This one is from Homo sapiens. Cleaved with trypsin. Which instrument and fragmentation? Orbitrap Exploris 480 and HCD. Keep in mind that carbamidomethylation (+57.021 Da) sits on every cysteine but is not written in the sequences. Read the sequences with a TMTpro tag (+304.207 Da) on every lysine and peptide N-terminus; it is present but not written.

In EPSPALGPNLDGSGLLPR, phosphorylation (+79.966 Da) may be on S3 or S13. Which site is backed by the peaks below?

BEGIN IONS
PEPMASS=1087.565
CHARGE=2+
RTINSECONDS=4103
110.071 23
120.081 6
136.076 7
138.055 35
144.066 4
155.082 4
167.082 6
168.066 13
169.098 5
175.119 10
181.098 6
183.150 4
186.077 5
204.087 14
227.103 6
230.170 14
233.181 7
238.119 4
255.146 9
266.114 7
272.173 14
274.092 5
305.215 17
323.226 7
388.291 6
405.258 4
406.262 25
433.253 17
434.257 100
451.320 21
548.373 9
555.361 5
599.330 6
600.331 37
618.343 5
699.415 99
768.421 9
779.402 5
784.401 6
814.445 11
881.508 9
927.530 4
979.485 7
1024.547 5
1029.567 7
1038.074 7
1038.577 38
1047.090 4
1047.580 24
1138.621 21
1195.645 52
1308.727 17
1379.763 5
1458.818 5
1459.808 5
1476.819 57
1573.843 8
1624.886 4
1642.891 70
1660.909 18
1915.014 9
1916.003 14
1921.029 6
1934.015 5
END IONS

The site of modification is S3; the peptide is EPS(ph)PALGPNLDGSGLLPR. The site that agrees with y7 at 699.415, y12 at 1195.645 and y15 at 1476.819 is S3 and not S13.

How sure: 99%
Peak assignments: 434.257 = b1, 699.415 = y7, 1642.891 = y17-H3PO4, 1476.819 = y15, 1195.645 = y12, 1038.577 = precursor-H3PO4²⁺, 600.331 = b3-H3PO4, 406.262 = a1, 1138.621 = y11, 305.215 = cleaved tag, 1308.727 = y13, 272.173 = y2, 814.445 = y8, 175.119 = y1, 768.421 = b5-H3PO4, 881.508 = b6-H3PO4, 255.146 = y2-NH3, 979.485 = b6, 169.098 = internal PA, 555.361 = y5, 1458.818 = y15-H2O, 1379.763 = y14, 1024.547 = y10-NH3, 927.530 = y9, 155.082 = internal GP